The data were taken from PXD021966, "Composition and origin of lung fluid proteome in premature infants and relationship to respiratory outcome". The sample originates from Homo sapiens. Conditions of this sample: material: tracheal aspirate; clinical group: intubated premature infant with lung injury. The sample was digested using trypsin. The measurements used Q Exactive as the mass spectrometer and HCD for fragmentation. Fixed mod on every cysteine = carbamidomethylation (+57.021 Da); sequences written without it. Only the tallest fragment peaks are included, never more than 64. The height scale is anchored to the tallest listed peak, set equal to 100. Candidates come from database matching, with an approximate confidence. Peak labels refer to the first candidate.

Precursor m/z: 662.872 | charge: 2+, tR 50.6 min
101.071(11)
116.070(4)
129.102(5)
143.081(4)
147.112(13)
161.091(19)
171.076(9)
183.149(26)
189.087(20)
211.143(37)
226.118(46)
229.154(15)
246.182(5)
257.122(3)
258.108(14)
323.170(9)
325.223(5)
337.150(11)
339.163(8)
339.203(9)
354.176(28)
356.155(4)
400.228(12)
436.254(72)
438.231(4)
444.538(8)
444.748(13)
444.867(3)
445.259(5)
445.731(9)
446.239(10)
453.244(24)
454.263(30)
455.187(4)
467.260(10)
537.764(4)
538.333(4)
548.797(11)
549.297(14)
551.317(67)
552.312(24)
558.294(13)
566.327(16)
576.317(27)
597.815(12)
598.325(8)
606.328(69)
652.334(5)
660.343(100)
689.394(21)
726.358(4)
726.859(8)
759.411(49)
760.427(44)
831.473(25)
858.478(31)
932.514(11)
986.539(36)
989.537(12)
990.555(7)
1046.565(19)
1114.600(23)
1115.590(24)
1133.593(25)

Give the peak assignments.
{"y3 +PQR": 400.228, "y5 +PY": 660.343, "y6 +V": 759.411, "y7 +V": 858.478, "y8 +Q": 986.539, "y9 +Q": 1114.600, "y10^2+ +P": 606.328, "b2 +IP": 211.143, "b3 +Q": 339.203, "b4 +Q": 467.260, "b5 +V": 566.327, "y10-NH3^2+": 597.815, "b5-NH3": 549.297, "b10-NH3": 1133.593, "a2": 183.149, "a5": 538.333, "internal PQQ": 354.176, "internal PQQV": 453.244, "internal PQQVV": 552.312, "immonium Q": 101.071}

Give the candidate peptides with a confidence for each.
IPQQVVPYPQR, probability 0.99

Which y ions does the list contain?
y3, y5, y6, y7, y8, y9 and y10.

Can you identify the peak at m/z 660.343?
The ion y5 gives the peak at m/z 660.343; it corresponds to the last 5 residues (PYPQR), charge 1+.

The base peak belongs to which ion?
m/z 660.343 is y5: the last 5 residues (PYPQR), charge 1+.